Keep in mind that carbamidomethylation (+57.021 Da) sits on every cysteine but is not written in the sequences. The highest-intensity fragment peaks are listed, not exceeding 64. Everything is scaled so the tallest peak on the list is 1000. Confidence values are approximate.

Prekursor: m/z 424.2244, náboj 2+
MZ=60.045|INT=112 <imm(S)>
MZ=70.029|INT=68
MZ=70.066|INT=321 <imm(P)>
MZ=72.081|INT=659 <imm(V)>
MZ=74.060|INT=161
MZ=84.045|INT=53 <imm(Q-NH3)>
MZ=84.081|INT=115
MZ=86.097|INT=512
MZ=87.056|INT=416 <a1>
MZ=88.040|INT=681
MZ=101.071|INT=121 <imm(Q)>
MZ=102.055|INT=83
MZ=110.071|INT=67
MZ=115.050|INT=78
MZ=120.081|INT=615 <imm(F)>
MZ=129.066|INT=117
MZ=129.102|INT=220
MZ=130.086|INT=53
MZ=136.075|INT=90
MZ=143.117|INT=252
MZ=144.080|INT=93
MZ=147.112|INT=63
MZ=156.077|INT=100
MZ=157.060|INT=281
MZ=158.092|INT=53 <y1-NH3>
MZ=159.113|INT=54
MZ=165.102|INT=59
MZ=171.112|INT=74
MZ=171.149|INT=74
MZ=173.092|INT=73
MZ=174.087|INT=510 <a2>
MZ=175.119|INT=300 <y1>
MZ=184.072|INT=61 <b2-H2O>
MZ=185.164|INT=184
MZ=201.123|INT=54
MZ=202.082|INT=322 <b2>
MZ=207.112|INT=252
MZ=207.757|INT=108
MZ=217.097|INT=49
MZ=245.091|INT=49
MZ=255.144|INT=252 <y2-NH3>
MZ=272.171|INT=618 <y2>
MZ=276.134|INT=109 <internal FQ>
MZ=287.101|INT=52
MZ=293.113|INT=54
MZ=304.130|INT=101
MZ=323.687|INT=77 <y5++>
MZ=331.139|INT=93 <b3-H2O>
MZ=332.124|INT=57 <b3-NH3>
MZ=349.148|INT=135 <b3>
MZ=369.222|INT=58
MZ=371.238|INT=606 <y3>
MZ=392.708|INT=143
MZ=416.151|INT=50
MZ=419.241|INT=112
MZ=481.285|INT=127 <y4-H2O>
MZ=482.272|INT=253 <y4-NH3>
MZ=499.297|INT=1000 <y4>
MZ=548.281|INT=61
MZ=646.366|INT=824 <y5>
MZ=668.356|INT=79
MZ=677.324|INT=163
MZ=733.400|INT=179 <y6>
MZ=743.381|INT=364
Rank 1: NSFQVPR - 0.99
Modified residues: none
Monoisotopic mass: 846.4348 Da
Bonds covered: 6 of 6
From protein: Uncharacterized protein (RAM_06590, A0A9R0U6S1)
Precursor neutral mass: 846.434 Da

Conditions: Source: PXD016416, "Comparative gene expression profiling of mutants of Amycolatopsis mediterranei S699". The biological source of the sample is Amycolatopsis mediterranei S699. Sample conditions: material: cells. Digest: trypsin. Spectrometer: Q Exactive.